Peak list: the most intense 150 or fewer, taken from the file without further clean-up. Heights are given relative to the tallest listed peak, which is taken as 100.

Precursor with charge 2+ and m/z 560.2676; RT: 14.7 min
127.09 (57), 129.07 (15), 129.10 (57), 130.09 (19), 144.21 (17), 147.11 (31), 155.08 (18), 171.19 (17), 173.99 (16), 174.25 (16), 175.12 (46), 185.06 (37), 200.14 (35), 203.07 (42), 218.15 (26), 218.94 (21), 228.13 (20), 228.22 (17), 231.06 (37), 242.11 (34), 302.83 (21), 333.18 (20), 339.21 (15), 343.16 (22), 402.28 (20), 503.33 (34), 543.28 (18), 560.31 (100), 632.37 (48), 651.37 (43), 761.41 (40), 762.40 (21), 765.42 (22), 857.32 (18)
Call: DDQEETVRK
Confidence: 99%
Elemental formula: C44H74N14O20 | Mass error: +0.2 ppm | Bonds covered: 6 of 8 | Observed mass: 1118.521 Da | Residues the ladder does not order: V7-R8
Fragment assignments:
y1-H2O: 129.10
y5: 632.37
a2: 203.07
y6: 761.41
b2: 231.06
y4: 503.33
y1: 147.11
y3: 402.28
y1-NH3: 130.09

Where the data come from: Species listed for the study: Candida albicans and Proteus mirabilis HI4320. Conditions of this sample: strain: HI4320; medium: KBM cell culture medium; treatment: none (unconditioned medium); time: 5 h. The protein sample was treated with trypsin for digestion. MS instrument: Q Exactive HF.